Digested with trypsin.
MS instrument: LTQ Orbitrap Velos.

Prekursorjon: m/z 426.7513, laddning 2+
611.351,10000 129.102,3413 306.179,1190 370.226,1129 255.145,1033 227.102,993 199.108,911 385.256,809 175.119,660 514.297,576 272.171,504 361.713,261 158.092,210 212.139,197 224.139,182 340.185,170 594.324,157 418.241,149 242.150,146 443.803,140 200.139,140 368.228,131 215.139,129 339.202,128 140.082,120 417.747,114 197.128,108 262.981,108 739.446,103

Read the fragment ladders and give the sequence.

Given a precursor m/z of 426.7513 and a charge of 2+, the neutral mass equals 851.488 Da.

Take water plus a proton (19.018) as the start and read the y series from the C-terminus:
y1 175.119: +156.101 = R
y2 272.171: +97.052 = P
y3 385.256: +113.085 = L/I
y4 514.297: +129.041 = E
y5 611.351: +97.054 = P
y6 739.446: +128.095 = K
Going from the last y ion to the whole peptide (MH+): 113.05 = A with the terminal +42.01

From a start of one proton (1.007), the b ions read from the N-terminal end:
b2 242.150: +241.143 = perhaps L/I + Q (order unknown)
b3 339.202: +97.052 = P

Calculated mass 851.487 Da; matched peptide [Acetyl]-AKPELPR. The steps do not tell L from I, so the letters chosen there are not shown by the ladders.

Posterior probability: 0.99
Matched peaks: [(175.119, "y(1)"), (272.171, "y(2)"), (385.256, "y(3)"), (514.297, "y(4)"), (611.351, "y(5)"), (306.179, "y(5)^2+"), (739.446, "y(6)"), (370.226, "y(6)^2+"), (242.150, "b(2)"), (339.202, "b(3)"), (158.092, "y(1)-NH3"), (255.145, "y(2)-NH3"), (368.228, "y(3)-NH3"), (594.324, "y(5)-NH3"), (361.713, "y(6)-NH3^2+"), (224.139, "b(2)-H2O"), (417.747, "p-H2O^2+"), (418.241, "p-NH3^2+"), (199.108, "internal PE-CO"), (227.102, "internal PE"), (340.185, "internal PEL")]